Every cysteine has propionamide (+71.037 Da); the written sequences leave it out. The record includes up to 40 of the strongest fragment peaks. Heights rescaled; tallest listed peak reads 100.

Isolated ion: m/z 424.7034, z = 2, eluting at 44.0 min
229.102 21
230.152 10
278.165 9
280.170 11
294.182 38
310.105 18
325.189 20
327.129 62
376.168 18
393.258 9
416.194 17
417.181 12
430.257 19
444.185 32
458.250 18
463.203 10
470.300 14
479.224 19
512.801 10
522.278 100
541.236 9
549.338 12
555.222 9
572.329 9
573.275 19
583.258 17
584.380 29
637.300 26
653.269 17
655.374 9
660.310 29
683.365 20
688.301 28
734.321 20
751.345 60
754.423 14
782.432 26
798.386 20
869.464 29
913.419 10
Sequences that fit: {"PNDPMFK": "95%"}
Modifications: none
Calculated mass: 847.3898 Da
Error: +2.9 ppm
Intensity explained: 42%
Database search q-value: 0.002
Organism: Homo sapiens
Neutral mass: 847.392 Da
Order not fixed by the main ion series: P4-M5, F6-K7
Peak assignments:
m/z 294.18: y2
m/z 522.28: y4
m/z 637.30: y5
m/z 751.35: y6
m/z 327.13: b3
m/z 555.22: b5
m/z 734.32: y6-NH3
m/z 310.11: b3-NH3
m/z 416.19: precursor-NH3^2
m/z 376.17: int PMF

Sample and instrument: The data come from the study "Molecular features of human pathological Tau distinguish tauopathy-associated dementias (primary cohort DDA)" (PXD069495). The sample derives from Homo sapiens. Sample details: material: cerebral cortex; clinical group: Alzheimer disease; extract: sarkosyl-insoluble fraction. Proteins were subjected to digestion with trypsin. Source instrument: timsTOF Pro.